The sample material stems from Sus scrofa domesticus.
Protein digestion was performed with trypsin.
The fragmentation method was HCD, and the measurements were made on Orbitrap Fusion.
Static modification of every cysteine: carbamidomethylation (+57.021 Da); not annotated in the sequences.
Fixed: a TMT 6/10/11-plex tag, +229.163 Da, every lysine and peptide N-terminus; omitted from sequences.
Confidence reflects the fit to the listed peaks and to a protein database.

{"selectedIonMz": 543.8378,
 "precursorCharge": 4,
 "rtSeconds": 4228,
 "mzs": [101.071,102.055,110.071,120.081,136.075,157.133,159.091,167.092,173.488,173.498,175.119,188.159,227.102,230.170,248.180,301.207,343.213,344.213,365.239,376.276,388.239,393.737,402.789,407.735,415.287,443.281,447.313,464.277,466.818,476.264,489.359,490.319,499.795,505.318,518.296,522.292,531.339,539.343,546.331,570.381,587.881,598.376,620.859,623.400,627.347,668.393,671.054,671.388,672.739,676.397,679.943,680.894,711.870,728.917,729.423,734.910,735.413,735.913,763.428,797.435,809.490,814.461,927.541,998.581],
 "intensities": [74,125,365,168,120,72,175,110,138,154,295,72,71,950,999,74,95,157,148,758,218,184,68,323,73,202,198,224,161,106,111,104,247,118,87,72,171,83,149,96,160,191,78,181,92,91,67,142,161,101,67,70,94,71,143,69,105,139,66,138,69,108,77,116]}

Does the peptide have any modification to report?
Nope.

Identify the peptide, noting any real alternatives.
RVAEELALEQAKK
Estimated confidence: 98%
Next best: none in contention

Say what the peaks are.
101.071 [immonium Q], 102.055 [immonium E], 230.170 [whole tag], 343.213 [b4++], 376.276 [y1], 402.789 [y3++], 407.735 [b5++], 464.277 [b6++], 466.818 [y4++], 499.795 [b7++], 531.339 [y5++], 587.881 [y6++], 620.859 [b9++], 623.400 [y7++], 668.393 [b4-NH3], 679.943 [y8++], 797.435 [b5-NH3], 814.461 [b5], 927.541 [b6], 998.581 [b7]

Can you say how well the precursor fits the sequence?
Calculated m/z 543.8384 implies an error of -1.2 ppm.

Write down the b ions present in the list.
b4, b5, b6, b7 and b9.

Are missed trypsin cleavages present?
2: after R1 and K12.

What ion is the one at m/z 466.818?
m/z 466.818 represents y4++, namely the last 4 residues (QAKK), charge 2+.